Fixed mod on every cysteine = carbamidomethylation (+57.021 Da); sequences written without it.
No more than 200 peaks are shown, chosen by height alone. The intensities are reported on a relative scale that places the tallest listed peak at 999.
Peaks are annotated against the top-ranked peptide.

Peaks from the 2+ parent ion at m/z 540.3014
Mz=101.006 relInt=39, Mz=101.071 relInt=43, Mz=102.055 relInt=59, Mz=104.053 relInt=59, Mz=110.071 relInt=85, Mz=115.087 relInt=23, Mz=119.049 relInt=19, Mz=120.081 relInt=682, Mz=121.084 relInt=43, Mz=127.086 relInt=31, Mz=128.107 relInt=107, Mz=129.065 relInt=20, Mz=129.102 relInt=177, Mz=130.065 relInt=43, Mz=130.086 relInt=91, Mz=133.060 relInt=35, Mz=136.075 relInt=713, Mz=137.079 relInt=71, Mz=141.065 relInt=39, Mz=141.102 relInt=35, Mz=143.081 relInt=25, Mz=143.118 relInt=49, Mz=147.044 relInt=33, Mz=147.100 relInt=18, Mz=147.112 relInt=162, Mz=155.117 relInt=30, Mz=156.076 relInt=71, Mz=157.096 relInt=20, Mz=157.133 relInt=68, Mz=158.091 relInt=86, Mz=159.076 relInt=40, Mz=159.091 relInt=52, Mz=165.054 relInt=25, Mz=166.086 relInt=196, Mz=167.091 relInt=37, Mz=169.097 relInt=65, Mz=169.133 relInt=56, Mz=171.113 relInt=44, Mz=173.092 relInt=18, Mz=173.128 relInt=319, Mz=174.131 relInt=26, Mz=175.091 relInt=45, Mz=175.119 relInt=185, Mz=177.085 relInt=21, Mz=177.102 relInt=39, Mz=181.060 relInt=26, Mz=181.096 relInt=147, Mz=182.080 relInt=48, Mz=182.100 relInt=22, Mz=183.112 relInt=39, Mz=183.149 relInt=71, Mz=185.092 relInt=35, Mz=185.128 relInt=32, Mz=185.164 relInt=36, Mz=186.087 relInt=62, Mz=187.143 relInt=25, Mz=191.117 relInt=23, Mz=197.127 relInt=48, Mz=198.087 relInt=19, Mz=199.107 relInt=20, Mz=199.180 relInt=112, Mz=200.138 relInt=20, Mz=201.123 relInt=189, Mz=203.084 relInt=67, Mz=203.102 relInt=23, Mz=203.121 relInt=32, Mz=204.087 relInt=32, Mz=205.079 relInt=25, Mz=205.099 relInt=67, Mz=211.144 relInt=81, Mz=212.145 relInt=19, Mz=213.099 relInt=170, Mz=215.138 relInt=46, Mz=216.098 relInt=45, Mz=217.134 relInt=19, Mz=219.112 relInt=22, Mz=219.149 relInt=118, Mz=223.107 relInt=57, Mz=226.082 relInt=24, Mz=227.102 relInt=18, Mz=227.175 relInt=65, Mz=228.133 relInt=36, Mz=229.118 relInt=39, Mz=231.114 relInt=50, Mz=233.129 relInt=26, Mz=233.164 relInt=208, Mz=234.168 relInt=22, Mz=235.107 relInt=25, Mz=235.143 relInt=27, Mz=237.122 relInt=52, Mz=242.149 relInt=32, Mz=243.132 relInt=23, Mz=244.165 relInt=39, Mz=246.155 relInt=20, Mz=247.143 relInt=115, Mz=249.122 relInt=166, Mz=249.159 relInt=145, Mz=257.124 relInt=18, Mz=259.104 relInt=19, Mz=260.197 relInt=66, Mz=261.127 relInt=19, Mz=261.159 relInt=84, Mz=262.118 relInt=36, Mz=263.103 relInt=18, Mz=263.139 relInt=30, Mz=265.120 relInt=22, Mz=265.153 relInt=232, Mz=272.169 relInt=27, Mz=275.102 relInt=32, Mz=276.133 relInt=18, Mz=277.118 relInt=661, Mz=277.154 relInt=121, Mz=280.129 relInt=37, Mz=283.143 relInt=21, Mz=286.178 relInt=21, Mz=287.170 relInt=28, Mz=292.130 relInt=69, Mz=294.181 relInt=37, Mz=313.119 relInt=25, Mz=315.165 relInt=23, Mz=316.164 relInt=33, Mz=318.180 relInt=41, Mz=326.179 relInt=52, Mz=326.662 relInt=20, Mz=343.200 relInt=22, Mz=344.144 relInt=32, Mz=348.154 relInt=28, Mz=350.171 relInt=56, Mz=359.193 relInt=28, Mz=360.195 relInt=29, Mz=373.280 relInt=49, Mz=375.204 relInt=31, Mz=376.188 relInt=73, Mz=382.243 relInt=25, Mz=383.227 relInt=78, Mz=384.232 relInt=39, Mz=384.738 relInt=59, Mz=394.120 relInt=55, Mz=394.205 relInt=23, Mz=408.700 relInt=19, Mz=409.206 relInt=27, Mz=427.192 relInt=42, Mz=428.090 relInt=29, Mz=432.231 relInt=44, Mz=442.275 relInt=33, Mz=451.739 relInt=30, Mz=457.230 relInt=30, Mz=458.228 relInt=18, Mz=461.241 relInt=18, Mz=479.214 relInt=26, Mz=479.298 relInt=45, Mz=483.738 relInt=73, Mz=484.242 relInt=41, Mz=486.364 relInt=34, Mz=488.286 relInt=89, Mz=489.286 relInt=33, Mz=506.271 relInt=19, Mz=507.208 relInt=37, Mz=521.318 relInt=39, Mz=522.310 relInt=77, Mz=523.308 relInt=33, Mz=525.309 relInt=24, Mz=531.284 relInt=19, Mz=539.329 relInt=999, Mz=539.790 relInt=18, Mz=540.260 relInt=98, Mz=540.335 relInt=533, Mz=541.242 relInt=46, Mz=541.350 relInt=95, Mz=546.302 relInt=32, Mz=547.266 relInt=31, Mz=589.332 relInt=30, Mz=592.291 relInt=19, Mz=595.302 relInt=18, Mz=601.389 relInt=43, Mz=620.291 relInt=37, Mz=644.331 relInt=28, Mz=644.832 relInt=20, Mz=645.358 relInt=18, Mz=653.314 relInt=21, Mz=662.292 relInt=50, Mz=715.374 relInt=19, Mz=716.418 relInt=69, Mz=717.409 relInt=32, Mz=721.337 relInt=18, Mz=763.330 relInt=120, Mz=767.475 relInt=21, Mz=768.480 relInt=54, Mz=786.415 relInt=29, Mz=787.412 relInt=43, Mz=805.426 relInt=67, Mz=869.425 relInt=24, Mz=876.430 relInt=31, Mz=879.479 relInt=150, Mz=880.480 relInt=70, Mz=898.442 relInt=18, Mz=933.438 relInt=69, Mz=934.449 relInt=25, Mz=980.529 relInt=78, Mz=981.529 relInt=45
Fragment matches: y_1 +K 147.11, y_2 +L 260.20, y_3 +L 373.28, y_4 +I 486.36, y_5 +D 601.39, y_6 +D 716.42, y_7 +Y 879.48, y_8 +T 980.53, b_2 +VT 201.12, b_4 +YD 479.21, y_1-H2O 129.10, y_1-NH3 130.09, b_2-H2O 183.11, a_2 173.13, internal DDI 344.14, internal DDIL 457.23, internal YDDI 507.21, Imm-Y 136.08, Imm-Y isotope 137.08, a_2 isotope 174.13, y_7 isotope 880.48, y_8 isotope 981.53
ID: VTYDDILLK
Est. probability: 99%
Modifications: none
Calculated mass: 1078.5910 Da
Mass error: -2.6 ppm
Explained intensity: 19%
Organism: Arabidopsis thaliana
Measured neutral mass: 1078.588 Da
Residues the ladder does not order: none

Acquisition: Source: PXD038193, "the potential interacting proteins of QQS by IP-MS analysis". Sample origin: Arabidopsis thaliana. Recorded for this sample: material: anthers; time: flower stage 12-15; genotype: QQS overexpression (35S:QQS-GFP); extract: anti-GFP immunoprecipitation. Proteins were digested with trypsin. The fragmentation method was HCD, and the measurements were made on LTQ.